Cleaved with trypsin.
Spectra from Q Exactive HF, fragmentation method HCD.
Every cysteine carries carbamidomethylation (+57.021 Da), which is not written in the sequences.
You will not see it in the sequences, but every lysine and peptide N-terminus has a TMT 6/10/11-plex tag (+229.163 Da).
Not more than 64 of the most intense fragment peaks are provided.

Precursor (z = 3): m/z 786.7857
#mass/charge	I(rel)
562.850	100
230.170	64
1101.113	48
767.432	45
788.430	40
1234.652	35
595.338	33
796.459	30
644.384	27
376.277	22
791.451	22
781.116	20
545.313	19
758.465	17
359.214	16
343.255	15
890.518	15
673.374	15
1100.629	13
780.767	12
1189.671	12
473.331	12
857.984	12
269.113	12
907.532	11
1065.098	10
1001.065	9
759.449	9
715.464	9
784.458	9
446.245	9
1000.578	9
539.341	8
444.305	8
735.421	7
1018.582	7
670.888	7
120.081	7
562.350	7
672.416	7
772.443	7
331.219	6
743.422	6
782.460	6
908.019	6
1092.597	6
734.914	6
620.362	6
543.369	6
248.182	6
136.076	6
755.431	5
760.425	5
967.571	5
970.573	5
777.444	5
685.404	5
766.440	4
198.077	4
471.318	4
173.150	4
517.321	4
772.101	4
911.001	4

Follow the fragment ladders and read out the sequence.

The precursor has m/z 786.7857 and charge 3+, which gives a neutral mass of 2357.335 Da.

y ladder, read from the C-terminal end, beginning with water plus a proton (19.018):
y1 376.277: +357.259 = K(+229.16)
y2 539.341: +163.064 = Y
y4 767.432: +228.091 = perhaps M + P, or N + N (order unknown)
Last y ion to MH+: 1590.91 = a stretch that the mass alone does not identify

b series from the N-terminal end, starting value H+ (1.007):
b1 359.214: +358.207 = E with the terminal +229.16
b2 446.245: +87.031 = S
b3 545.313: +99.068 = V
b4 644.384: +99.071 = V
b5 791.451: +147.067 = F
b6 890.518: +99.067 = V
b7 1018.582: +128.064 = Q
b9 1234.652: +216.070 = perhaps D + T, or E + S (order unknown)

Joining the ladders at b 1234.652 and y 767.432: 357.27 = K(+229.16)

Sequence with mass gaps: ESVVFVQ[216.070 Da]K[228.091 Da]YK.

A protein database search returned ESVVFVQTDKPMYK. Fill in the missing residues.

216.070: TD, 216.075 by calculation
228.091: PM, 228.093 by calculation
Whole peptide: calculated 2357.327 Da, measured 2357.335.

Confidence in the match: very high
Peaks accounted for:
* 120.081 = imm(F)
* 136.076 = imm(Y)
* 230.170 = intact tag
* 331.219 = a1
* 359.214 = b1
* 376.277 = y1
* 446.245 = b2
* 517.321 = a3
* 539.341 = y2
* 545.313 = b3
* 562.850 = y5++
* 620.362 = y6++
* 644.384 = b4
* 670.888 = y7++
* 734.914 = y8++
* 735.421 = y8++ 13C
* 767.432 = y4
* 781.116 = prec-NH3+++
* 784.458 = y9++
* 791.451 = b5
* 796.459 = b10++
* 857.984 = y10++
* 890.518 = b6
* 1000.578 = y13++
* 1018.582 = b7
* 1234.652 = b9